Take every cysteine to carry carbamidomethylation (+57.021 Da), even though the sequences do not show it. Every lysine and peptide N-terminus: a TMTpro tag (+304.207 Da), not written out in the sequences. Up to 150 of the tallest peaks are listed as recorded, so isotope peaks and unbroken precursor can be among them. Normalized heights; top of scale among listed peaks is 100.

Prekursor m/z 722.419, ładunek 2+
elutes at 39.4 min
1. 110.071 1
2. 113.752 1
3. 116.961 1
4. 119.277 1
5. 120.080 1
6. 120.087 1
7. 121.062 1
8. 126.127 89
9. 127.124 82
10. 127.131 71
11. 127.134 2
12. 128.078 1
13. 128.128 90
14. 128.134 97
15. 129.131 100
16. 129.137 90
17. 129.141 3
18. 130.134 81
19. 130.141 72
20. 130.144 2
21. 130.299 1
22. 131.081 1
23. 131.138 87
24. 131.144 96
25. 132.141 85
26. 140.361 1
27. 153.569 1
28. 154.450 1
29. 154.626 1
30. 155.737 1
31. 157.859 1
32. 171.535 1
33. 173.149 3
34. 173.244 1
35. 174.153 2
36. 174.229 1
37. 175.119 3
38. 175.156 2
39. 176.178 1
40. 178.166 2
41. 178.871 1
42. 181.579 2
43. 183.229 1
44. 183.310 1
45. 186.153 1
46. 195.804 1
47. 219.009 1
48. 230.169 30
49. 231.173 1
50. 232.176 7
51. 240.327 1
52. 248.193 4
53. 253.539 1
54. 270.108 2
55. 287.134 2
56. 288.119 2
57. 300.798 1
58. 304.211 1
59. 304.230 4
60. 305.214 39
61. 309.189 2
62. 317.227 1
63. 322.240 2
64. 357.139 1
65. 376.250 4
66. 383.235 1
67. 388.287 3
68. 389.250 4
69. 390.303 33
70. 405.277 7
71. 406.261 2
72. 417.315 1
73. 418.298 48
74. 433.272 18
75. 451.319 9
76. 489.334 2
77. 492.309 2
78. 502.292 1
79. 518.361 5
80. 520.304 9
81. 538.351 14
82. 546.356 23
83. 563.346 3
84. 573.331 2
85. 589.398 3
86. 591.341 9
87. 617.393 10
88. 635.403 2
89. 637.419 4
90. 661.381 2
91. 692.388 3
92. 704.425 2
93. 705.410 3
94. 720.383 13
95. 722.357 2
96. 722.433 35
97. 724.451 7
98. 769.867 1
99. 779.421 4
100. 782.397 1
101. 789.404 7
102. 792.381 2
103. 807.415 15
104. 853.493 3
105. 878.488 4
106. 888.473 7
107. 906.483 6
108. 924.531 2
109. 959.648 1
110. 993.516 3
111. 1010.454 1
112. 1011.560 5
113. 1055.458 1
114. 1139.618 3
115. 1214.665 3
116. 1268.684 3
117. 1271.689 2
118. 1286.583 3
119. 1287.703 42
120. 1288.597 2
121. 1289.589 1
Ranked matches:
1) QSAESVSK (99%)
Elemental formula: C49[13C]14H108N12[15N]4O21; Share of listed intensity explained: 78%; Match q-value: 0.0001; Protein match: Mitochondrial import inner membrane translocase subunit TIM44 (Timm44, O35857); Taxon: Mus musculus; Observed mass: 1442.823 Da; Residues the ladder does not order: none
Explained peaks: reporter 126.127, reporter 127.124, reporter 127.131, reporter 127.134, reporter 128.128, reporter 128.134, reporter 129.131, reporter 129.137, reporter 129.141, reporter 130.134, reporter 130.141, reporter 130.144, reporter 131.138, reporter 131.144, reporter 132.141, internal SAE-18 270.108, internal SAE 288.119, tag ion 305.214, a1 405.277, b1 433.272, y1 451.319, a2 492.309, b2-18 502.292, b2 520.304, y2 538.351, a3 563.346, b3-18 573.331, b3 591.341, y3 637.419, a4 692.388, b4 720.383, y4 724.451, a5 779.421, b5-18 789.404, b5 807.415, y5 853.493, a6 878.488, b6-18 888.473, b6 906.483, y6 924.531, b7 993.516, y7 1011.560

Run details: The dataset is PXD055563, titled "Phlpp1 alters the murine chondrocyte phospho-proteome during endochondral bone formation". Organism(s): Mus musculus. Sample details: material: chondrocytes; extract: total protein (unenriched); fraction: 12. Proteins were digested with trypsin. Spectrometer: Orbitrap Fusion Lumos.